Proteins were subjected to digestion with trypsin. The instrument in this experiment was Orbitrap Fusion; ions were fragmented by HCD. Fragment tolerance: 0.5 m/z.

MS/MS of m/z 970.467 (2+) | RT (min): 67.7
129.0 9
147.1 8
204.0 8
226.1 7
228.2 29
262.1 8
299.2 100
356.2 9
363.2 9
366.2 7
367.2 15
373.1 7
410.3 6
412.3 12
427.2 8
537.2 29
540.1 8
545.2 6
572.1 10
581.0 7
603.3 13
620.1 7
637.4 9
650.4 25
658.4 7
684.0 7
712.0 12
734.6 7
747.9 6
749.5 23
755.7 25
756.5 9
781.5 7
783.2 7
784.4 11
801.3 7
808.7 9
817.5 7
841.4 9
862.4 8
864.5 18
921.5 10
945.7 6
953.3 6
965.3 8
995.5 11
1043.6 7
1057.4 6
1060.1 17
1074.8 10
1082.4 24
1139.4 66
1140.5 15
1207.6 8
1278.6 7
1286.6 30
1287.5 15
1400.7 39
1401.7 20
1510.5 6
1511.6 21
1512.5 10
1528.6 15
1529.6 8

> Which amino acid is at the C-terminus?
K, that is, lysine.

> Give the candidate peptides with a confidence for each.
1) LNAIQNFGSMDVLC[Propionamide]TDK - strong, 90%

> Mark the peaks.
129.0 → y1-H2O+
147.1 → y1+
228.2 → b2+
262.1 → y2+
299.2 → b3+
363.2 → y3+
412.3 → b4+
537.2 → y4+
637.4 → b6-NH3+
650.4 → y5+
749.5 → y6+
784.4 → b7-NH3+
801.3 → b7+
841.4 → b8-NH3+
864.5 → y7+
945.7 → b9+
995.5 → y8+
1082.4 → y9+
1139.4 → y10+
1140.5 → y10+ 13C
1286.6 → y11+
1287.5 → y11+ 13C
1400.7 → y12+
1401.7 → y12+ 13C
1511.6 → y13-NH3+
1512.5 → y13-NH3+ 13C
1528.6 → y13+
1529.6 → y13+ 13C